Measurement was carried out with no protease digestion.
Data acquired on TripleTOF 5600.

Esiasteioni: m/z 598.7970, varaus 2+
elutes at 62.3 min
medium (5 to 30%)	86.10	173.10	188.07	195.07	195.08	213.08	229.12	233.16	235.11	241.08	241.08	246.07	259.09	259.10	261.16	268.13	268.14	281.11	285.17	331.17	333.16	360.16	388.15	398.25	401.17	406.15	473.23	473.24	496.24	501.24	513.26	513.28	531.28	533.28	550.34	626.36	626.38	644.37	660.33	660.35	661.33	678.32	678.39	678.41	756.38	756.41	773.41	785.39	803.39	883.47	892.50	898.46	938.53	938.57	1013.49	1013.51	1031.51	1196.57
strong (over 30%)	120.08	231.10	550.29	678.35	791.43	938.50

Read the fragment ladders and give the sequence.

Precursor: m/z 598.7970; charge: 2+; neutral mass: 1195.579 Da.

The y ladder begins at 19.018 (water plus a proton) and is read from the C-terminus:
y2 281.11: +262.09 = maybe D + F, or M + M; order not shown
y4 550.29: +269.18 = maybe L/I + R; order not shown
y5 678.35: +128.06 = Q
y6 791.43: +113.08 = L/I
y7 938.50: +147.07 = F
Taking the last y ion from MH+ leaves 258.09 = perhaps E + E

b ladder, read from the N-terminal end, beginning with a proton (1.007):
b2 259.09: +258.08 = perhaps E + E
b3 406.15: +147.06 = F
b? 803.39: +397.24 = a stretch of undetermined residues
b? 1031.51: +228.12 = maybe D + L/I, or E + V; order not shown
Subtracting water and the last b ion from MH+: 147.07 = F

Across the two ladders, b 803.39 to the complement of y 550.29: 156.09 = R
Across the two ladders, b 803.39 to the complement of y 281.11: 113.09 = L/I
Across the two ladders, b 1031.51 to the complement of y 281.11: 115.03 = D

From these steps alone: (258.08 Da)FLQRLDF. Read L as L or I.

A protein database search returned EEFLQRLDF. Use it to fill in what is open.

258.08 Da is EE, whose residues add up to 258.085.
Calculated mass 1195.587 Da; observed 1195.579 Da.

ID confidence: 0.99
Labelled peaks: 281.11 -> y2, 550.29 -> y4, 678.35 -> y5, 791.43 -> y6, 938.50 -> y7, 259.09 -> b2, 406.15 -> b3, 803.39 -> b6, 1031.51 -> b8, 533.28 -> y4-NH3, 660.35 -> y5-H2O, 661.33 -> y5-NH3, 331.17 -> y5-NH3++, 773.41 -> y6-H2O, 241.08 -> b2-H2O, 388.15 -> b3-H2O, 501.24 -> b4-H2O, 785.39 -> b6-H2O, 898.46 -> b7-H2O, 1013.51 -> b8-H2O, 231.10 -> a2, 1196.57 -> p, 229.12 -> int LD, 285.17 -> int QR, 398.25 -> int LQR, 120.08 -> F immonium